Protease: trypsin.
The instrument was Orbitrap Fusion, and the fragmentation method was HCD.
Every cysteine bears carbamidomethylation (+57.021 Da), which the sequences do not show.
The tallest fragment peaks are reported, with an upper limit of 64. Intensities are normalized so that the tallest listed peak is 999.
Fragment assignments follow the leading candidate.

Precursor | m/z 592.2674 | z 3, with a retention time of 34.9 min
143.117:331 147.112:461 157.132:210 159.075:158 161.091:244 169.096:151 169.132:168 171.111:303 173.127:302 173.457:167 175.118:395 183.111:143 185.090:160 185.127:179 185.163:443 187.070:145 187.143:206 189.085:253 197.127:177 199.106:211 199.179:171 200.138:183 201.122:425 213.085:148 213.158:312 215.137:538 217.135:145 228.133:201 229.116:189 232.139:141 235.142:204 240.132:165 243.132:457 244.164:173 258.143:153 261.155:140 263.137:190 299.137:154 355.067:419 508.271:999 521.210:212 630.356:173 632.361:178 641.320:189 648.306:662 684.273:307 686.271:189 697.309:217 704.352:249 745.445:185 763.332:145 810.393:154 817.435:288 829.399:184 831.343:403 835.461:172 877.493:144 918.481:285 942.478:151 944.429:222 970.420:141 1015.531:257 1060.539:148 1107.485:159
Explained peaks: 161.09 a2; 175.12 y1; 189.09 b2; 232.14 y2; 521.21 y4; 684.27 y5; 831.34 y6; 1107.49 y8
Call: TSVNEHYIFYCEGR
Confidence in the match: secure, 99%
Other candidates: -
Mods: only the fixed ones | Elemental formula: C78H111N21O25S | Monoisotopic mass: 1773.7781 Da | Precursor error: +1.3 ppm | Share of listed intensity explained: 13% | Bonds covered: 7 of 13 | Measured neutral mass: 1773.780 Da | Order not fixed by the main ion series: T1-S2, V3-H6, Y7-I8, C11-E12